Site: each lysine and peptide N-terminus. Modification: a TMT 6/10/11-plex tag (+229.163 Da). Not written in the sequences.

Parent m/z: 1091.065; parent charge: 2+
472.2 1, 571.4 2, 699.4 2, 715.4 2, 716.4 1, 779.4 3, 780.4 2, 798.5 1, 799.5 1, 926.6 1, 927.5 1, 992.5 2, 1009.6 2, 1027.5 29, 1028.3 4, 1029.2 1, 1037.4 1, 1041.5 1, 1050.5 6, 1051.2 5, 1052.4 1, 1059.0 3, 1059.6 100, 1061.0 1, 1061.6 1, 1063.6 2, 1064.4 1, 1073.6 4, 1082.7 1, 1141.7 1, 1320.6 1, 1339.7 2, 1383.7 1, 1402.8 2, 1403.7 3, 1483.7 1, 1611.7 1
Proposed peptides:
#1 ELVQVQTLM(ox)DNM(ox)TLER [0.99]
Modifications: oxidation on M9 and oxidation on M12
Formula: C88[13C]4H158N23[15N]O32S2
Calculated monoisotopic mass: 2180.1020 Da
Share of listed intensity explained: 19%
Backbone bonds with an ion: 3 of 15
From protein: Early endosome antigen 1 (EEA1, Q15075)
Protein positions: 229-244
Taxon: Homo sapiens
Observed mass: 2180.115 Da
Order taken from the database: E1-Q4, V5-T7, L8-D10, N11-R16
Ions assigned: {"699.4": "b4", "779.4": "y6", "780.4": "y6 13C", "1027.5": "b7", "1402.8": "b10"}

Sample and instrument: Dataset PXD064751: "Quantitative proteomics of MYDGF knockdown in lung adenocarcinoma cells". Sample from Homo sapiens. Proteins were subjected to digestion with trypsin. Instrument = Orbitrap Fusion Lumos; fragmentation = CID. Expect fragment mass errors of up to 0.5 m/z.